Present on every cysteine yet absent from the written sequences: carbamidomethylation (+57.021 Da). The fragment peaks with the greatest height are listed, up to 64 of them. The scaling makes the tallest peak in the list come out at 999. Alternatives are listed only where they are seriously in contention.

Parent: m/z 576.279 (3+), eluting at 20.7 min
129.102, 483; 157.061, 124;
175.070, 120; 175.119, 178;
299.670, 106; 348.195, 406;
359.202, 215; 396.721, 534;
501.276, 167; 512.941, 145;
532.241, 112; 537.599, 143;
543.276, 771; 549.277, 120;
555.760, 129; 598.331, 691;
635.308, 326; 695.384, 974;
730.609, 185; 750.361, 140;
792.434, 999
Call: SSSPSK(gg)SCPPPPQTR - 0.90
Chemical formula: C70H115N23O26S
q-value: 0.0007
From protein: Receptor-transporting protein 4 (Rtp4, Q9ER80)
Organism: Mus musculus
Observed mass: 1725.815 Da
Peak assignments: b2-H2O = 157.061, b2 = 175.070, y1 = 175.119, y5(2+) = 299.670, y6(2+) = 348.195, y7(2+) = 396.721, y4 = 501.276, y5 = 598.331, y6 = 695.384, y7 = 792.434

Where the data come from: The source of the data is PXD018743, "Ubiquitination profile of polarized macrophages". Sampled organism(s): Mus musculus. Experimental condition: material: macrophages; treatment: vehicle (PBS); extract: K-ε-GG ubiquitin remnant peptide enrichment. For digestion, trypsin was used. The measurements used Q Exactive as the mass spectrometer and HCD for fragmentation.